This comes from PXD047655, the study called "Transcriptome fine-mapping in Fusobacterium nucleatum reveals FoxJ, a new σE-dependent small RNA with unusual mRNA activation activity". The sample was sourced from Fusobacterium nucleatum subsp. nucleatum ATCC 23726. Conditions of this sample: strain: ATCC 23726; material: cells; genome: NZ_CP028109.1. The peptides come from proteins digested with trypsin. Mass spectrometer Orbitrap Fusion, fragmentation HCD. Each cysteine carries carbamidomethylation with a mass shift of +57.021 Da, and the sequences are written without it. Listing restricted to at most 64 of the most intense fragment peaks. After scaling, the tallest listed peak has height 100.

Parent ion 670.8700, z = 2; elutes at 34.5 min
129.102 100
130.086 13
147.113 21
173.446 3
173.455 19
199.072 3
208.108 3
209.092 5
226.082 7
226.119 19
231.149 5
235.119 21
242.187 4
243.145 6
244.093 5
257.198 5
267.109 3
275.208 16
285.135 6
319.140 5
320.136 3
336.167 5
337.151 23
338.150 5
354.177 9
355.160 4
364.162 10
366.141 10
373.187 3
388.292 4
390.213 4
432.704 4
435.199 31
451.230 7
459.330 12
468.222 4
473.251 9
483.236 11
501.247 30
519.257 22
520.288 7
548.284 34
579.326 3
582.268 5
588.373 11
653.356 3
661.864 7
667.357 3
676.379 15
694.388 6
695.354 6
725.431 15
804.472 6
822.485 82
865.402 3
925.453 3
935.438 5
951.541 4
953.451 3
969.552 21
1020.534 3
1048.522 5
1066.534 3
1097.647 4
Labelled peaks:
y1+ +K: 147.113
y2+ +K: 275.208
y3+ +I: 388.292
y4+ +A: 459.330
y5+ +E: 588.373
y6+ +H: 725.431
y7+ +P: 822.485
y8+ +F: 969.552
y9+ +K: 1097.647
b2+ +EN: 244.093
b4+ +KF: 519.257
b8+: 953.451
b9+ +I: 1066.534
y1-H2O+: 129.102
y1-NH3+: 130.086
y2-H2O+: 257.198
y7-H2O+: 804.472
y8-H2O+: 951.541
b2-H2O+: 226.082
b3-H2O+: 354.177
b3-NH3+: 355.160
b4-H2O+: 501.247
b7-H2O++: 432.704
b8-H2O+: 935.438
b8-H2O++: 468.222
b9-H2O+: 1048.522
a8+: 925.453
p-H2O++: 661.864
int PH: 235.119
int IK: 242.187
int NK: 243.145
int HE: 267.109
int PHE: 364.162
int NKF: 390.213
int PHEA: 435.199
int HEAI: 451.230
int PHEAI: 548.284
int PHEAIK: 676.379
Call: ENKFPHEAIKK (very strong, 99%)
Modifications: none
Formula: C61H97N17O17
Monoisotopic mass: 1339.7248 Da
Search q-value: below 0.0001
Source protein: Rubredoxin (bcd, D5RDA0)
Protein's organism: Fusobacterium nucleatum
Precursor neutral mass: 1339.725 Da
Residues whose order the peaks leave open: E1-N2